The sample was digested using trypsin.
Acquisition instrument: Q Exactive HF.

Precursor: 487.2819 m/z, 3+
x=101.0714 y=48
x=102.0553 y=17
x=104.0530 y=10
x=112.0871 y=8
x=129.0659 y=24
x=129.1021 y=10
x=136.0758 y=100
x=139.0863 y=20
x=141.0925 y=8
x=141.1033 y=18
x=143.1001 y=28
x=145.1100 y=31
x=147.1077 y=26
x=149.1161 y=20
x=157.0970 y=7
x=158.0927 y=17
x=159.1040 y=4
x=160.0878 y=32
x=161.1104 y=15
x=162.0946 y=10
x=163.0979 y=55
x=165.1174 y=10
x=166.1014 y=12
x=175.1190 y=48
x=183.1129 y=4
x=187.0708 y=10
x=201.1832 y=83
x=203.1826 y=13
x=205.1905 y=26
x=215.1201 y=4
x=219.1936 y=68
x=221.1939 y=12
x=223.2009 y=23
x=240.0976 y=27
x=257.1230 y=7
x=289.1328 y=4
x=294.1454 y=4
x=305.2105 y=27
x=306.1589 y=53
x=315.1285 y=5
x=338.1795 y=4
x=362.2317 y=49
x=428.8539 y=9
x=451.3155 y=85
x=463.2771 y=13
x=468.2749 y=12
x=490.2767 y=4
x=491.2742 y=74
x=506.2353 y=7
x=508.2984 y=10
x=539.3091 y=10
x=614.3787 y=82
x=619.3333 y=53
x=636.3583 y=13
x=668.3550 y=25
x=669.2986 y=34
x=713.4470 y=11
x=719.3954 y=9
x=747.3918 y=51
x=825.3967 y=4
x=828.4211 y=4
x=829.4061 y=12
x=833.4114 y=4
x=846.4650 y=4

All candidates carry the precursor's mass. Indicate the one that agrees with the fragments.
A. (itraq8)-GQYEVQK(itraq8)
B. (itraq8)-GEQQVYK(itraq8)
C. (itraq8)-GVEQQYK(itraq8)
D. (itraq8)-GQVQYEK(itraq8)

B
b and y ions matched to peaks: 2 for A, 8 for B, 4 for C and 2 for D.

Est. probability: 99%
Annotation: {"101.0714": "Q immonium", "102.0553": "E immonium", "136.0758": "Y immonium", "305.2105": "cleaved tag", "362.2317": "b1", "451.3155": "y1", "463.2771": "a2", "491.2742": "b2", "614.3787": "y2", "619.3333": "b3", "713.4470": "y3", "719.3954": "a4", "747.3918": "b4", "846.4650": "b5"}